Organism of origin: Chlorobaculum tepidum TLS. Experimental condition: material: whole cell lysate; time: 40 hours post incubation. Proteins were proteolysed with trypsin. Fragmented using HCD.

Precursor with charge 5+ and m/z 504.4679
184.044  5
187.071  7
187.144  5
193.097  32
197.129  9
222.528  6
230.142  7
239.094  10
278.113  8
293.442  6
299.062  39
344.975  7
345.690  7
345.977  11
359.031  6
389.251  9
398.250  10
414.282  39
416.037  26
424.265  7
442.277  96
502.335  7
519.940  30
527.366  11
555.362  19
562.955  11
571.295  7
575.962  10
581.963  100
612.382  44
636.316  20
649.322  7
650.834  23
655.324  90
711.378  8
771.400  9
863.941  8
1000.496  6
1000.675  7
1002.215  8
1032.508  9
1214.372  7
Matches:
#1 RLTAIGYGETRPVATNETEAGRR 0.90
Mods: none | Molecular formula: C105H176N36O36 | Intensity explained: 67% | Backbone bonds with an ion: 8 of 22 | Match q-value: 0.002 | Organism: Chlorobaculum tepidum | Neutral mass: 2517.303 Da
Explained peaks:
184.044  5 unassigned
187.071  7 int(GE)
187.144  5 unassigned
193.097  32 unassigned
197.129  9 int(PV)
222.528  6 unassigned
230.142  7 y4++
239.094  10 unassigned
278.113  8 int(GYG)
293.442  6 unassigned
299.062  39 unassigned
344.975  7 unassigned
345.690  7 unassigned
345.977  11 unassigned
359.031  6 unassigned
389.251  9 unassigned
398.250  10 unassigned
414.282  39 a4
416.037  26 unassigned
424.265  7 b4-H2O
442.277  96 b4
502.335  7 unassigned
519.940  30 y14+++
527.366  11 a5
555.362  19 b5
562.955  11 y15+++
571.295  7 y5-NH3
575.962  10 unassigned
581.963  100 y16+++
612.382  44 b6
636.316  20 y17+++
649.322  7 unassigned
650.834  23 y12++
655.324  90 y18+++
711.378  8 unassigned
771.400  9 unassigned
863.941  8 unassigned
1000.496  6 unassigned
1000.675  7 unassigned
1002.215  8 unassigned
1032.508  9 unassigned
1214.372  7 unassigned